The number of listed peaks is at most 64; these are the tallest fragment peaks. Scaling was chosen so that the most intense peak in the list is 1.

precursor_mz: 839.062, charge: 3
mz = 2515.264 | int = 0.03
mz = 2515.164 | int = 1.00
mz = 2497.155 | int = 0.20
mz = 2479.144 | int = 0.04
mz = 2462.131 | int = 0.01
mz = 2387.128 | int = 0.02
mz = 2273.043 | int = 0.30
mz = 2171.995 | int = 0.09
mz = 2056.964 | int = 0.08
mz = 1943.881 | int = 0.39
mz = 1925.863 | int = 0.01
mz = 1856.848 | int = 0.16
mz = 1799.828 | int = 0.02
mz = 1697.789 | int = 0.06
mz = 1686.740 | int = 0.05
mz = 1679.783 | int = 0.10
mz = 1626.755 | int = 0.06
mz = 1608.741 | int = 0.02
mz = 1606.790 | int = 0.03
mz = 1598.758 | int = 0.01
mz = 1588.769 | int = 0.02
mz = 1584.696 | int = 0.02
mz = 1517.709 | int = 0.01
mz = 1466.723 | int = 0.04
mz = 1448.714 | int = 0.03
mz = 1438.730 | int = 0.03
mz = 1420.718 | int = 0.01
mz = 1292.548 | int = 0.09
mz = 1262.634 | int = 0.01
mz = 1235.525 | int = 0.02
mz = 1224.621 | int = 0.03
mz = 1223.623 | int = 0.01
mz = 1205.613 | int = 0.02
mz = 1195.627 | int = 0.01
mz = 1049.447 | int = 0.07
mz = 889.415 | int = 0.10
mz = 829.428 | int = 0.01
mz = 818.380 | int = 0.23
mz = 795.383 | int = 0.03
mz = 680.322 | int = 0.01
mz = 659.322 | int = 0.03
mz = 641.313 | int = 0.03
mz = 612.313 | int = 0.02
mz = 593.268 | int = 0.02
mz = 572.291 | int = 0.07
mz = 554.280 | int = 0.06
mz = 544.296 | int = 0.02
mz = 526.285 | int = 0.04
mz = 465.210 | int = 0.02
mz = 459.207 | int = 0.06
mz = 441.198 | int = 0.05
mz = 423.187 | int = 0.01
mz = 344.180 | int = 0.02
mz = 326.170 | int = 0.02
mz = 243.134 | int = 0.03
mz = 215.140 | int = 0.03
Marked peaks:
- a(2), 215.140
- b(2), 243.134
- b(3)-H2O, 326.170
- b(3), 344.180
- b(4)-H2O, 441.198
- b(4), 459.207
- y(4), 465.210
- a(5), 544.296
- b(5)-H2O, 554.280
- b(5), 572.291
- y(5), 593.268
- b(12)(2+), 612.313
- b(6)-H2O, 641.313
- b(6), 659.322
- y(7), 818.380
- b(8), 829.428
- y(8), 889.415
- y(9), 1049.447
- a(12), 1195.627
- b(12)-H2O, 1205.613
- b(12), 1223.623
- y(10), 1235.525
- b(13)-H2O, 1262.634
- y(11), 1292.548
- a(14), 1438.730
- b(14)-H2O, 1448.714
- b(14), 1466.723
- a(15), 1598.758
- b(15)-H2O, 1608.741
- b(15), 1626.755
- b(16)-H2O, 1679.783
- y(15), 1686.740
- b(16), 1697.789
- y(16), 1799.828
- y(17), 1856.848
- y(18)-H2O, 1925.863
- y(18), 1943.881
- y(19), 2056.964
- y(20), 2171.995
- y(21), 2273.043
- precursor, 2515.164
Top candidate: EITDISGLTHGVGWC[+57.0215]APQQGTC[+57.0215]K
Estimated confidence: 99%
Chemical formula: C106H167N31O36S2; Calculated mass: 2514.1631 Da; Share of listed intensity explained: 87%; Backbone bonds with an ion: 14 of 22; Species: Akkermansia muciniphila; Order not shown by the fragments: E1-I2, T9-V12, P17-Q18, G20-K23

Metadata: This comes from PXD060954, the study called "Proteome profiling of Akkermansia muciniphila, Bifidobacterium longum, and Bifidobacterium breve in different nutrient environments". Origin (species): Akkermansia muciniphila ATCC BAA-835. Sample conditions: strain: ATCC BAA-835; treatment: monoculture; medium: BHI base medium; material: cell pellet; time: 24 h. Enzymatic digestion was performed using trypsin. Mass spectrometer used: timsTOF Pro.